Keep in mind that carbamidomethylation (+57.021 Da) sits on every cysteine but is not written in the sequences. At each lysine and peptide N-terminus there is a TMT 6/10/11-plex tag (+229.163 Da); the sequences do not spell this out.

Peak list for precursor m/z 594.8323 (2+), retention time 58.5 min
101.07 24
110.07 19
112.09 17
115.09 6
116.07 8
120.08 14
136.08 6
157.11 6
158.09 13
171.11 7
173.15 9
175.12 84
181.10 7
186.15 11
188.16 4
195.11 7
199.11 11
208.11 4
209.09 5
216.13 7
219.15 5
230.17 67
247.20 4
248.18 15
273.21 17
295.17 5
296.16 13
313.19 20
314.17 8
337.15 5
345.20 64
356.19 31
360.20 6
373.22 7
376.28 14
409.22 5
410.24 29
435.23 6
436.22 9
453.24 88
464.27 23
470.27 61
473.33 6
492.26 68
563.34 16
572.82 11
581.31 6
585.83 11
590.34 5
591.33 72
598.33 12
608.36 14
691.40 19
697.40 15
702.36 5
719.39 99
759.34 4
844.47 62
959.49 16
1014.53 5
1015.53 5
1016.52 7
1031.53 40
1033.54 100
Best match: DFVQPPTR, 0.99
Molecular formula: C51[13C]4H86N13[15N]O15 | Error: -0.1 ppm | Explained intensity: 67% | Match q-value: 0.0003 | From protein: Kininogen-1 (KNG1, P01044) | Residues: 254-261
Peak labels:
719.39  b4
453.24  y4-NH3
175.12  y1
591.33  b3
492.26  b2
230.17  cleaved tag
345.20  b1
844.47  y7
470.27  y4
356.19  y3-NH3
101.07  Q immonium
464.27  a2
691.40  a4
112.09  R-NH3 immonium
563.34  a3
697.40  y6
120.08  F immonium
158.09  y1-NH3
598.33  y5
585.83  parent-H2O++
199.11  PT internal
181.10  PT-H2O internal
171.11  PT-CO internal
195.11  PP internal
373.22  y3
581.31  y5-NH3
157.11  y1-H2O
702.36  b4-NH3

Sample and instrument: The sample was sourced from Bos taurus. The peptides result from digestion with trypsin. Analysis was carried out on Q Exactive.